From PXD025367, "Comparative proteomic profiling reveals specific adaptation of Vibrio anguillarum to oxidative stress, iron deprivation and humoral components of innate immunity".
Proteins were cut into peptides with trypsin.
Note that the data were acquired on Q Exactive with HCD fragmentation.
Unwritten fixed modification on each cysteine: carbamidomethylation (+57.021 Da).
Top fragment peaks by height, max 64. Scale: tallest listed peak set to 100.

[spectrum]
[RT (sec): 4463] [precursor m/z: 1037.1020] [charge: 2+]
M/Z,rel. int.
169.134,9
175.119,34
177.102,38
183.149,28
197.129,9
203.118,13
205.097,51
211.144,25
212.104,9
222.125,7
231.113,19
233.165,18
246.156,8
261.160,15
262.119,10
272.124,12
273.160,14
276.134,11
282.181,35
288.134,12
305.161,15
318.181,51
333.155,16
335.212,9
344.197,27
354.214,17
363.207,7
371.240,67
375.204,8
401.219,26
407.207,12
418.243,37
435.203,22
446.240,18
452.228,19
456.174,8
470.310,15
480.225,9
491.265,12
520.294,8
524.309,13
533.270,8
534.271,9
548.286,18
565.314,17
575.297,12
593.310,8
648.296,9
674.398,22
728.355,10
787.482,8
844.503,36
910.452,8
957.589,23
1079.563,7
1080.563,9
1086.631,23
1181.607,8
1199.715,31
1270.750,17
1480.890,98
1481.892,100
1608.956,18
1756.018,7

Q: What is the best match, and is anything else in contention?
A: GFLFGAPLALELGLGFVPVR
How sure: 99%

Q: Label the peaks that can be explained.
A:
1481.892 y14 iso1
1480.890 y14
371.240 y3
205.097 b2
318.181 b3
177.102 a2
844.503 y8
282.181 int APL
175.119 y1
1199.715 y11
183.149 int PL-CO
344.197 int FVP
401.219 int GFVP
211.144 int PL
957.589 y9
1086.631 y10
674.398 y6
1608.956 y16
233.165 int FL-CO
565.314 a6
354.214 y3-NH3
1270.750 y12
470.310 y4
261.160 int FL
524.309 int PLALE
575.297 b6-H2O
276.134 int FGA
197.129 int VP
169.134 int VP-CO
787.482 y7
375.204 int GLGF
593.310 b6
1756.018 y17

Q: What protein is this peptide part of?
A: Adenine phosphoribosyltransferase (apt, A0A191W2S3), residues 65 to 84.